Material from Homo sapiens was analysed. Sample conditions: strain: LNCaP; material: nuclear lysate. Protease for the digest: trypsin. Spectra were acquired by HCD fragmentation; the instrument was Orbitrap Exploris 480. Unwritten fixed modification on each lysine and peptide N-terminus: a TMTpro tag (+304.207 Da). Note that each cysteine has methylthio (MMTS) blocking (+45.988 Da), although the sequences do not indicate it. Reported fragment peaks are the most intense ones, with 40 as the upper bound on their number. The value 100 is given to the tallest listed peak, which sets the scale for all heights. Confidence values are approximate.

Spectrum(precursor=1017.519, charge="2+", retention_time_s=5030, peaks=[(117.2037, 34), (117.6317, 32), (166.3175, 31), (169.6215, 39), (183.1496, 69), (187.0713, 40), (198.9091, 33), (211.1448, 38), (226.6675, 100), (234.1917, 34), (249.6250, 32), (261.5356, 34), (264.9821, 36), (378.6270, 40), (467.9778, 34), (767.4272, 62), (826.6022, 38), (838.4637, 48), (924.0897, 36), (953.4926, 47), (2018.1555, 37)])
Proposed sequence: DSFLADQLDPIYVAY
Confidence: 45%
Precursor neutral mass: 2033.023 Da
Marked peaks: 767.4272 -> b4; 838.4637 -> b5; 953.4926 -> b6